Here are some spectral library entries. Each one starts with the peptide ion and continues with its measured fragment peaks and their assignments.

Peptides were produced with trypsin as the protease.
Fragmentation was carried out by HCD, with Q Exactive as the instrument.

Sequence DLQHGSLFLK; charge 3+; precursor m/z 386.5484
110.072;12 immonium H
120.081;85 immonium F
129.103;25 y1-H2O
130.087;25 y1-NH3
141.102;12
147.113;43 y1
156.077;6
156.102;6
173.129;77
175.119;14
183.113;8
185.056;8
201.124;100 a2
203.067;6
220.119;5
221.104;10
231.062;9
233.165;8
235.109;6
248.114;5
249.098;16
260.197;22 y2
363.210;7
393.151;7
401.235;11 y7(2+)
407.266;16 y3
431.273;27
447.747;7
456.259;19 y8-H2O(2+)
456.754;35 y8-NH3(2+)
478.238;5
488.228;5
495.329;5
506.239;8
578.342;29
625.309;5
652.322;7
653.310;10
664.404;20 y6
725.413;8
Confidence: high, 99%

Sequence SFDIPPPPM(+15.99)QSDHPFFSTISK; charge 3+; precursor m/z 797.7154
120.081;6 immonium F
126.055;10
129.103;3 y1-H2O
147.113;4 y1
167.118;4 int(PP-CO)
195.113;8 int(PP)
201.124;14 int(IS)
207.113;27 a2
234.145;6 y2
235.108;25 b2
263.103;5 int(FD)
350.135;100 b3
383.265;4
435.224;10 a4
447.187;6
463.218;4 b4
463.753;4 y8(2+)
535.310;4 y5
578.945;6
589.963;3
611.295;9
622.314;4
643.646;26
682.378;4 y6
691.371;7
773.840;4
782.848;8
819.387;4 y14(2+)
835.913;16 y15-CH4SO(2+)
839.391;4
866.370;5
867.912;27 y15(2+)
884.440;10 y16-CH4SO(2+)
916.440;22 y16(2+)
926.501;10 y8
932.966;22 y17-CH4SO(2+)
955.960;3 y17-H2O(2+)
964.967;51 y17(2+)
1003.428;6
1063.553;5 y9
Confidence: high, 99%

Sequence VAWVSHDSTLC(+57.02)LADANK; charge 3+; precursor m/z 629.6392
110.072;10 immonium H
120.081;9
129.103;19 y1-H2O
133.043;11 immonium C(cam)
136.076;9
143.118;19 a2
147.113;11 y1
159.092;24 immonium W
171.113;13 b2
173.129;12
175.119;16
199.181;8
201.124;19
215.140;11
261.156;8 y2
284.161;21
317.221;9
332.193;9 y3
353.183;10
371.193;30 int(LADA)
447.220;9 y4
456.283;9
484.281;7
485.284;65
518.258;18 y5
520.299;9
565.231;13
598.369;28
612.312;8
620.270;15
631.343;12 y6
669.406;35
716.331;8 y13(2+)
756.438;100
791.371;19 y7
869.525;22
956.554;23
965.450;7 b9-H2O
1015.596;9
1057.608;10
Confidence: high, 99%